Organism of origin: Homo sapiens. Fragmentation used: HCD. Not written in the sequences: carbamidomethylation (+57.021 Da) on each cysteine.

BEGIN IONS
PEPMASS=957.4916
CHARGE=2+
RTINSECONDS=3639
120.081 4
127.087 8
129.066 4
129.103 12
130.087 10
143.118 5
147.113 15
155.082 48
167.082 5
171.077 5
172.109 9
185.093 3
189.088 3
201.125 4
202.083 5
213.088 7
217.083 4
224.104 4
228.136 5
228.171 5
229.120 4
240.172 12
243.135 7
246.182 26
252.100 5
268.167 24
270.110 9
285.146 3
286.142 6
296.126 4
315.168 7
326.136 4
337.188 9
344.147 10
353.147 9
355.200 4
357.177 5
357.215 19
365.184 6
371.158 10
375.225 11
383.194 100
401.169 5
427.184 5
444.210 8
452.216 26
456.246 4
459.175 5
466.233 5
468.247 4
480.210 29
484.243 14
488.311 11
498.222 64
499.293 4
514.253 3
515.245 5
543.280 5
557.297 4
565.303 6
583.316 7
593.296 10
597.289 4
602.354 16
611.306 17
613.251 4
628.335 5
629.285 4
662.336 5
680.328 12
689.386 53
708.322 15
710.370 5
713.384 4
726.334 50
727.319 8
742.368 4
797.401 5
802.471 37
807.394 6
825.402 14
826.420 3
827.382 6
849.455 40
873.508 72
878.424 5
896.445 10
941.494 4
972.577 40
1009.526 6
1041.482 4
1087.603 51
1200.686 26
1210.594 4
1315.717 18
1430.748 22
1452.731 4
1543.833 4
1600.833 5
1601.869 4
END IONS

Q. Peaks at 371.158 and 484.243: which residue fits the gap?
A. The gap equals 113.085 and corresponds to leucine or isoleucine (L/I), which has a residue mass of 113.084.

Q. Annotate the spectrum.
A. 147.113: y1 +K, 246.182: y2 +V, 375.225: y3 +E, 488.311: y4 +L, 602.354: y5 +N, 689.386: y6 +S, 802.471: y7 +L, 873.508: y8 +A, 972.577: y9 +V, 1087.603: y10 +D, 1200.686: y11 +L, 1315.717: y12 +D, 1430.748: y13 +D, 1543.833: y14 +L, 849.455: y16++ +PG, 217.083: b2 +TD, 371.158: b4 +PG, 484.243: b5 +L, 827.382: b8 +DDL, 1041.482: b10 +DV, 129.103: y1-H2O, 130.087: y1-NH3, 228.171: y2-H2O, 357.215: y3-H2O, 296.126: b3-H2O, 353.147: b4-H2O, 466.233: b5-H2O, 189.088: a2, 286.142: a3, 456.246: a5, 127.087: PG-CO internal, 155.082: PG internal, 185.093: DP-CO internal, 201.125: LS internal, 202.083: SN internal, 213.088: DP internal, 228.136: NL internal, 229.120: LD internal, 243.135: LE internal, 268.167: PGL internal, 270.110: DPG internal, 315.168: LSN internal, 344.147: LDD internal, 357.177: NLE internal, 383.194: DPGL internal, 401.169: GLDD internal, 444.210: SNLE internal, 459.175: DDLD internal, 498.222: PGLDD internal, 611.306: PGLDDL internal

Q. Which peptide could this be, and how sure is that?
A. TDPGLDDLDVALSNLEVK - near certain, 99%

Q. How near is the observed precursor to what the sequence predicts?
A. The mass error is +3.0 ppm, as the calculated m/z is 957.4888.

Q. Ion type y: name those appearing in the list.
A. y1, y2, y3, y4, y5, y6, y7, y8, y9, y10, y11, y12, y13, y14 and y16.

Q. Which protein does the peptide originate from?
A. Fermitin family homolog 3 (FERMT3, Q86UX7), residues 316 to 333.